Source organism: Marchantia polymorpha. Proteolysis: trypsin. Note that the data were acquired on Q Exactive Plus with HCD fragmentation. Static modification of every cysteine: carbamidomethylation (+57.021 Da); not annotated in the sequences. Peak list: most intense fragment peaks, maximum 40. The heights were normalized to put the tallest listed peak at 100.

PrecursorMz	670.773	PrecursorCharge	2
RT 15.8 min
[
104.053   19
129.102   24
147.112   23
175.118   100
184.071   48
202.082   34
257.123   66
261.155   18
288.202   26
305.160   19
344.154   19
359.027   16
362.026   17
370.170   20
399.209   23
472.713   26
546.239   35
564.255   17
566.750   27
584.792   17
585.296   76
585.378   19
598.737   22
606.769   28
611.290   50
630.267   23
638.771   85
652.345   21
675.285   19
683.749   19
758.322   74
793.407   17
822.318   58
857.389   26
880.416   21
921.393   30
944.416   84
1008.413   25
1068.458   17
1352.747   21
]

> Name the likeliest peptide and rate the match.
1. GSGMSVM(ox)EM(ox)SHR	99%

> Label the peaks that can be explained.
- imm M, 104.053
- y1, 175.118
- b3-H2O, 184.071
- b3, 202.082
- y3, 399.209
- y4, 546.239
- y10++, 598.737
- y5-CH4SO, 611.290
- prec-CH4SO++, 638.771
- y5, 675.285
- y6-CH4SO, 758.322
- y6, 822.318
- y7-CH4SO, 857.389
- y7, 921.393
- y8-CH4SO, 944.416
- y8, 1008.413

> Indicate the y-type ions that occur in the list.
y1, y3, y4, y5, y6, y7, y8 and y10.

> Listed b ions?
b3.